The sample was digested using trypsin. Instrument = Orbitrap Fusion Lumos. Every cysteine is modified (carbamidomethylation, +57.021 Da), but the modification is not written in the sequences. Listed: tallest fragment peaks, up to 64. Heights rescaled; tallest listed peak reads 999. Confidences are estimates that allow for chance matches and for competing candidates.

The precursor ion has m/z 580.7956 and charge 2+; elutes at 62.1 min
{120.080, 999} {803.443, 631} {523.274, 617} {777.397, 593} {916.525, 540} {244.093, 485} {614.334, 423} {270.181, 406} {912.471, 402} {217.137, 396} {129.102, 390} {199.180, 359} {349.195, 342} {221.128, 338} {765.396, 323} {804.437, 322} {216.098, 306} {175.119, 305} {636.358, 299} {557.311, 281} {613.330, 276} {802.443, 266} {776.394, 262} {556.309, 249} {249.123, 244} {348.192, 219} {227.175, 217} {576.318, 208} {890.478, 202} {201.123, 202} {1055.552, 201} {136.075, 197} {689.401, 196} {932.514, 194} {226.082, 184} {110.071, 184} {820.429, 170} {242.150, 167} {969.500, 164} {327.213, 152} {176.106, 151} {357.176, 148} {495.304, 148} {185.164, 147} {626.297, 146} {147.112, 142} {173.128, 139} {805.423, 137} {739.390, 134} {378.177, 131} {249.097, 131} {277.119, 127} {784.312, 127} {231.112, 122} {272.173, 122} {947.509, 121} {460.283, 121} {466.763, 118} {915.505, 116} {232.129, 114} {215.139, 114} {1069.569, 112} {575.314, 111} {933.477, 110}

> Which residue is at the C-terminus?
Arginine, symbol R.

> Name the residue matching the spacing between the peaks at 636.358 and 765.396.
Here the gap is 129.038, a match for glutamate (E) with its residue mass of 129.043.

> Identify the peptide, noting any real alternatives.
FTFELPNHR, 0.99

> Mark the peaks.
120.080 [immonium F] | 523.274 [y4] | 912.471 [y7] | 221.128 [a2] | 765.396 [y6] | 175.119 [y1] | 636.358 [y5] | 249.123 [b2] | 110.071 [immonium H] | 378.177 [b3-H2O] | 231.112 [b2-H2O]